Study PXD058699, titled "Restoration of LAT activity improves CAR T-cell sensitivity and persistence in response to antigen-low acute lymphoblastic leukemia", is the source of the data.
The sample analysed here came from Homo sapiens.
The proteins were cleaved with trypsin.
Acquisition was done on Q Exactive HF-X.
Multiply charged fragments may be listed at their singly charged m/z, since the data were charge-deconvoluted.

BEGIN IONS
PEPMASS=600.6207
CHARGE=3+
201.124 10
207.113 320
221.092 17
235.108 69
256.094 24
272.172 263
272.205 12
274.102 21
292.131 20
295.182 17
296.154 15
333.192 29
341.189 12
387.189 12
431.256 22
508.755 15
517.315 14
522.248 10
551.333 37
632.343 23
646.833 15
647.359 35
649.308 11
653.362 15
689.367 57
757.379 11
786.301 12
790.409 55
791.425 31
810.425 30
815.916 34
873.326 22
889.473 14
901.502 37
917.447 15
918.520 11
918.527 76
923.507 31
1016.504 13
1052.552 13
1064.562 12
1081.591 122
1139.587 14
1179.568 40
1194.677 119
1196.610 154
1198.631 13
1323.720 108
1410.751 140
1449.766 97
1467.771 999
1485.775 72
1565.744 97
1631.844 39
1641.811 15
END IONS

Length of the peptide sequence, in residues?
16 residues long.

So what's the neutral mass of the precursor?
The value is 1798.840 Da, the product of (m/z − 1.00728) and 3.

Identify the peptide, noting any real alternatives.
AYGSELYGPGRPLS[Phospho]PR
Certainty: firm, 99%
Other contenders: -

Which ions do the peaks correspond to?
272.172 → y2
649.308 → y5
1016.504 → y9
508.755 → y9++
1179.568 → y10
646.833 → y11++
1565.744 → y14
235.108 → b2
292.131 → b3
551.333 → y5-H3PO4
431.256 → y8-H3PO4++
918.527 → y9-H3PO4
1081.591 → y10-H3PO4
1194.677 → y11-H3PO4
1323.720 → y12-H3PO4
1410.751 → y13-H3PO4
1467.771 → y14-H3PO4
815.916 → y15-H3PO4++
207.113 → a2
221.092 → internal YG
256.094 → internal GSE-H2O
274.102 → internal GSE
387.189 → internal GSEL

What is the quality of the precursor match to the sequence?
Calc. m/z 600.6207, error 0.0 ppm.

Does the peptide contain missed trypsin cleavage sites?
No, none.